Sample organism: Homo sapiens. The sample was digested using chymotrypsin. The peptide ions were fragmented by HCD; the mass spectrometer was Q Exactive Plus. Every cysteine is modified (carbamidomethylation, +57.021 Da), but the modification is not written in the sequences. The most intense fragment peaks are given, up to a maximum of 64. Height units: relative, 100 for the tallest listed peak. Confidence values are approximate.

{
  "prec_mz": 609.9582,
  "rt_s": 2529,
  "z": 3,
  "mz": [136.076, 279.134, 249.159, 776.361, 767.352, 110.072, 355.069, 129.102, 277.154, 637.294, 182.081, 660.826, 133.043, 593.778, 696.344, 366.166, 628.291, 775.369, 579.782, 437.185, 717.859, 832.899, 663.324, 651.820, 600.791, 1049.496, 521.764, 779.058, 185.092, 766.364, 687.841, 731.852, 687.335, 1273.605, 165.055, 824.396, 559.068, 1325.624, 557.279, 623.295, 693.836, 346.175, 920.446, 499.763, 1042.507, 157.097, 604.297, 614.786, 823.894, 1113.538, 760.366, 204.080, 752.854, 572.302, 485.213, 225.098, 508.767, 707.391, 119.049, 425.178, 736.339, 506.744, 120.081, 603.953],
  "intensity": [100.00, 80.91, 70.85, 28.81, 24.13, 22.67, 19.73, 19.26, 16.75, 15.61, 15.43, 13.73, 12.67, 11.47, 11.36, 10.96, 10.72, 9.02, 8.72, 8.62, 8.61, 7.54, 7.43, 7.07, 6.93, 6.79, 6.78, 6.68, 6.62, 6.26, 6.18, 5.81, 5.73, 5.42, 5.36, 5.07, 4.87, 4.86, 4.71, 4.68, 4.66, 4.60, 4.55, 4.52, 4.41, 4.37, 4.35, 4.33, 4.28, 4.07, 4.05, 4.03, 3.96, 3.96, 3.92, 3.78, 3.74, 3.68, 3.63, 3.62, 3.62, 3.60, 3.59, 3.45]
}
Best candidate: YLCAPNRHLAEHSPY
Posterior probability: 99%
Other possibilities: none
Mods: only the fixed ones
Formula: C81H118N24O23S
Explained intensity: 70%
Bond coverage: 9 of 14
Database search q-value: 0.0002
Protein match: Heat shock protein 75 kDa, mitochondrial (TRAP1, Q12931)
Protein positions: 499-513
Stretches of unproven order: P5-H8, L9-E11
Ion assignments: 110.072 is Imm-H; 133.043 is Imm-C(cam); 136.076 is Imm-Y; 157.097 is SP-CO internal; 182.081 is y1; 185.092 is SP internal; 225.098 is HS internal; 249.159 is a2; 277.154 is b2; 279.134 is y2; 366.166 is y3; 425.178 is AEHS internal; 437.185 is b3; 485.213 is y4-H2O; 506.744 is b8(2+); 603.953 is p-H2O(3+); 651.820 is y11-H2O(2+); 660.826 is y11(2+); 663.324 is b11(2+); 687.335 is y12-H2O(2+); 687.841 is y12-H2O(2+)+i; 696.344 is y12(2+); 731.852 is b12(2+); 766.364 is b13-H2O(2+); 767.352 is y13-H2O(2+); 775.369 is b13(2+); 776.361 is y13(2+); 823.894 is b14(2+); 824.396 is y14-NH3(2+); 832.899 is y14(2+); 1325.624 is b11